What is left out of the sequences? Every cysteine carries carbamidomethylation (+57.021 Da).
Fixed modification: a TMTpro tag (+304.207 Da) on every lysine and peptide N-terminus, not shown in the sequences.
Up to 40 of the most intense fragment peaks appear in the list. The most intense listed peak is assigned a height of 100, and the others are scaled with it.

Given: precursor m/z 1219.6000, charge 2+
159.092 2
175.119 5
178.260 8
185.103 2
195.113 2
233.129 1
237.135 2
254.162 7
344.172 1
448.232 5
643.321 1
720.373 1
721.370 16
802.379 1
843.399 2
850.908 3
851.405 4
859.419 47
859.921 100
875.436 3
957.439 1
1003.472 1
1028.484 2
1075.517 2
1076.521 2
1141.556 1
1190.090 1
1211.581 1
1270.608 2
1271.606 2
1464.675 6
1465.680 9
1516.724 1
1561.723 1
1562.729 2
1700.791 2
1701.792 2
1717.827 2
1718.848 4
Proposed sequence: EATDPRPYEAENAIESWR - 90%
Mods: only the fixed ones; Chemical formula: C100[13C]7H161N27[15N]2O36; Monoisotopic mass: 2437.1835 Da; Intensity explained: 44%; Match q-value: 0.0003; Organism: Mus musculus; Order not fixed by the main ion series: E1-D4, P5-R6, P7-E9, A10-E11, N12-E15, S16-W17
Assigned peaks: 175.12 [y1+], 448.23 [y3+], 875.44 [y7+], 1075.52 [y9+], 1464.68 [y12+], 1717.83 [y14+], 859.42 [y14++], 721.37 [b4+], 344.17 [y2-NH3+], 802.38 [y13-NH3++], 1700.79 [y14-NH3+], 850.91 [y14-NH3++], 643.32 [int PRPYE], 159.09 [immonium W], 851.41 [y14-NH3++ isotope], 1076.52 [y9+ isotope], 1465.68 [y12+ isotope], 1701.79 [y14-NH3+ isotope]

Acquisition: Taxonomy: Mus musculus. Experimental condition: material: heart. Cleavage enzyme: trypsin. MS instrument: Orbitrap Fusion Lumos | fragmentation: HCD.